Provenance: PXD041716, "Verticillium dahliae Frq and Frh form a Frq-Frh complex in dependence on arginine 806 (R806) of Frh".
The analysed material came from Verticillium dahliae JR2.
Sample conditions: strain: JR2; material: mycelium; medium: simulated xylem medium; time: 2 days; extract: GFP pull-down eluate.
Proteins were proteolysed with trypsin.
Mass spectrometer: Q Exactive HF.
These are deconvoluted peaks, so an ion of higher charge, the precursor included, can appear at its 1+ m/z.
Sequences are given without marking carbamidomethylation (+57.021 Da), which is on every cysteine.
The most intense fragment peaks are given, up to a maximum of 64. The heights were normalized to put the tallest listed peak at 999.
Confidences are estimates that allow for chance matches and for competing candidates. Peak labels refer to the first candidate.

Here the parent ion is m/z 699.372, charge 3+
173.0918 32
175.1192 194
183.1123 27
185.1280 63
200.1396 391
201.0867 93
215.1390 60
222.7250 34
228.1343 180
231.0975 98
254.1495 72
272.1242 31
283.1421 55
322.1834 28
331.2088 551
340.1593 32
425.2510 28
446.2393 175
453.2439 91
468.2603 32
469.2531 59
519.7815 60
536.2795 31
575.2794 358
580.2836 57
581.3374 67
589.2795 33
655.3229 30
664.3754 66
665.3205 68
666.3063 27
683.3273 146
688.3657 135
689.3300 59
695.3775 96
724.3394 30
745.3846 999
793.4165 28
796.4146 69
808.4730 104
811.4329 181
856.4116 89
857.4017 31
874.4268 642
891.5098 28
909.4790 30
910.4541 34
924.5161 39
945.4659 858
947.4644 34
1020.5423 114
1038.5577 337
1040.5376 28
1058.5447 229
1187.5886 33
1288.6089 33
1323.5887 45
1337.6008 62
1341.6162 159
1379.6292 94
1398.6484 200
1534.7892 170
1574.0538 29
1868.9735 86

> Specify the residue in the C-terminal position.
It is arginine (R).

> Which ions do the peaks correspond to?
ion	m/z
y1	175.1192
y3	331.2088
y4	446.2393
y5	575.2794
y6	688.3657
y7	745.3846
y8	874.4268
y9	945.4659
y10	1058.5447
y11	1187.5886
y18	1868.9735
b2	228.1343
b7	695.3775
b8	808.4730
b10	1038.5577
b10 2+	519.7815
y8-H2O	856.4116
y8-NH3	857.4017
y10-H2O	1040.5376
b9-H2O	891.5098
b10-H2O	1020.5423
a2	200.1396
int. AE-CO	173.0918
int. IA	185.1280
int. AE	201.0867
int. LT	215.1390
int. TE	231.0975
int. DGV	272.1242
int. PGQ	283.1421
int. PGQG	340.1593
int. PGQGL	453.2439

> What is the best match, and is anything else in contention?
NIKPGQGLTEIAEGIEDGVR [high, 98%]

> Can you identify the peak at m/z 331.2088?
m/z 331.2088 is y3: the last 3 residues (GVR), charge 1+.

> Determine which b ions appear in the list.
b2, b7, b8 and b10.